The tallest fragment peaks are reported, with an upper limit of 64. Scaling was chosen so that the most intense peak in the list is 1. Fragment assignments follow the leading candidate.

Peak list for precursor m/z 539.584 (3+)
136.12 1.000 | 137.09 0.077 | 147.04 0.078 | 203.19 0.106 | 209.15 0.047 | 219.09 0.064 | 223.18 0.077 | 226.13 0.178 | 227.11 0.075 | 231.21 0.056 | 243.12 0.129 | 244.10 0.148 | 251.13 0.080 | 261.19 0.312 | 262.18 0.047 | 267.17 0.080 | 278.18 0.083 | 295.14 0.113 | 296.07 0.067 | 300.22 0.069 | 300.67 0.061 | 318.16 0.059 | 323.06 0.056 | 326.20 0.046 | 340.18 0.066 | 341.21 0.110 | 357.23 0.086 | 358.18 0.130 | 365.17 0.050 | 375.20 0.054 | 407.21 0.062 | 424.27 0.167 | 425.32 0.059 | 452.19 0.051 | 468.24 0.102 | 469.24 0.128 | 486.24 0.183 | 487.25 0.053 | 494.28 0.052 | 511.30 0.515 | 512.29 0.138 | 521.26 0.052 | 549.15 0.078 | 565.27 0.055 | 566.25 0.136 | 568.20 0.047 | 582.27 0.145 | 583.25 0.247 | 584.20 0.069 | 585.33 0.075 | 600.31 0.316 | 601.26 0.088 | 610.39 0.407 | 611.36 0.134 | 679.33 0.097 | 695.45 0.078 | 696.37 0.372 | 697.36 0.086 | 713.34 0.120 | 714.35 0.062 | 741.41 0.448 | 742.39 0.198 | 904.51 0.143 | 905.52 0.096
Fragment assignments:
136.12 → immonium Y
226.13 → b2-H2O
243.12 → y2-H2O
244.10 → b2
261.19 → y2
340.18 → b3-H2O
341.21 → b3-NH3
357.23 → b6++
358.18 → b3
407.21 → y3-NH3
424.27 → y3
425.32 → y3 isotope
468.24 → b4-H2O
469.24 → b4-NH3
486.24 → b4
487.25 → b4 isotope
494.28 → y4-NH3
511.30 → y4
512.29 → y4 isotope
566.25 → y9++
582.27 → b5-H2O
583.25 → b5-NH3
584.20 → b5-NH3 isotope
600.31 → b5
601.26 → b5 isotope
610.39 → y5
611.36 → y5 isotope
713.34 → b6
714.35 → b6 isotope
741.41 → y6
742.39 → y6 isotope
904.51 → y7
905.52 → y7 isotope
Top candidate: QDNQNLYMVSYNK
Conf.: high
Other possibilities: none found
Elemental formula: C69H105N19O24S
Explained intensity: 72%
Observed mass: 1615.730 Da
Residues the ladder does not order: Q1-D2, N12-K13

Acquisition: Sample: Chlamydomonas reinhardtii. Affinity purification-mass spectrometry of Venus-3xFLAG-tagged chloroplast proteins in Chlamydomonas reinhardtii was used to map chloroplast protein-protein interactions. Each tagged bait line was purified twice from independently grown cultures, and co-purifying proteins were identified by LC-MS/MS. Cryo-ground cells, digitonin solubilization, anti-FLAG magnetic bead pull-down with 3xFLAG peptide elution, short SDS-PAGE, in-gel trypsin digestion; nanoLC C18 30-min gradient, Orbitrap Fusion Lumos DDA positive mode, HCD ion-trap MS2. Sample details: material: cells; genotype: expressing Venus-3xFLAG-tagged chloroplast protein; treatment: anti-FLAG affinity purification; medium: TP medium, air bubbling, 150 umol photons m-2 s-1 light; extract: FLAG pull-down eluate, in-gel tryptic digest. Peptides were produced with trypsin as the protease. The mass spectrometer used for acquisition was Orbitrap Fusion Lumos. Fragment masses are of low resolution, good to about 0.5 m/z.